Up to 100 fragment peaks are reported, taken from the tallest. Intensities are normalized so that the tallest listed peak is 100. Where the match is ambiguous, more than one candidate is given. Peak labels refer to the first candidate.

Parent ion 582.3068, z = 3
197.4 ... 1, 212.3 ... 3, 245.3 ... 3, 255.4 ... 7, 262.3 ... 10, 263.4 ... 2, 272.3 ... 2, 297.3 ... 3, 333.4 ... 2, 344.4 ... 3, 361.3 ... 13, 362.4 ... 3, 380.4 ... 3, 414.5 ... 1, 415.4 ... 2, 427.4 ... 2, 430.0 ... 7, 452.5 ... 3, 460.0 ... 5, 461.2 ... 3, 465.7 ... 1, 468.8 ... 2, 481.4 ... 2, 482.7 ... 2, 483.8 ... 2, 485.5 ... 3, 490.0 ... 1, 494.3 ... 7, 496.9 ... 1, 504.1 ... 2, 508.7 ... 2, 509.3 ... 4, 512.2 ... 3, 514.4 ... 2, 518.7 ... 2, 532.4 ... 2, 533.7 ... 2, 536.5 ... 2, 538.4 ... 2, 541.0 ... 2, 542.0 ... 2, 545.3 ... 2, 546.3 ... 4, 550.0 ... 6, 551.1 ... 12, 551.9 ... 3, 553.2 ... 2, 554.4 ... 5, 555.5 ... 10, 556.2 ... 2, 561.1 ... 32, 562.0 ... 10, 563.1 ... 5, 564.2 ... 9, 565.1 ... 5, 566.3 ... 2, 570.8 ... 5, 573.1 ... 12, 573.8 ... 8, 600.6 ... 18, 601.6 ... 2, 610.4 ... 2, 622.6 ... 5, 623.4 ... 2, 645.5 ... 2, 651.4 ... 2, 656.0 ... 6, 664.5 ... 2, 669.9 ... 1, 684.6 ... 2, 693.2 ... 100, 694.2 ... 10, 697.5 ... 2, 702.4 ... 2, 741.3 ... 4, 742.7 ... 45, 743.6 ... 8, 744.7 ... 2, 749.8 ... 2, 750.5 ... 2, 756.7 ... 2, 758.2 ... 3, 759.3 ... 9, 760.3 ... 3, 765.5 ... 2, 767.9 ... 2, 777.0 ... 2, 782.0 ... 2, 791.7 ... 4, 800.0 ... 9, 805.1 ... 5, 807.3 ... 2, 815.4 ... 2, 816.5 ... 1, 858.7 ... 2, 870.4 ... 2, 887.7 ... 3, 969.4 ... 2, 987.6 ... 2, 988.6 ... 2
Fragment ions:
y4: 452.5
y5: 509.3
y6: 622.6
y7: 759.3
y8²⁺: 430.0
y10²⁺: 551.1
y11²⁺: 600.6
y12²⁺: 664.5
y13²⁺: 693.2
y14²⁺: 742.7
b2: 262.3
b3: 361.3
b5: 546.3
b8: 887.7
b3 13C: 362.4
y6 13C: 623.4
y7 13C: 760.3
Interpretation: M[Oxidation]NVGQVLEVHLGYAAK - high, 99%
Monoisotopic mass: 1743.8978 Da
Share of listed intensity explained: 45%
Cleavages seen: 10 of 15

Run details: Proteolysis: trypsin. Fragment masses are of low resolution, good to about 0.5 m/z.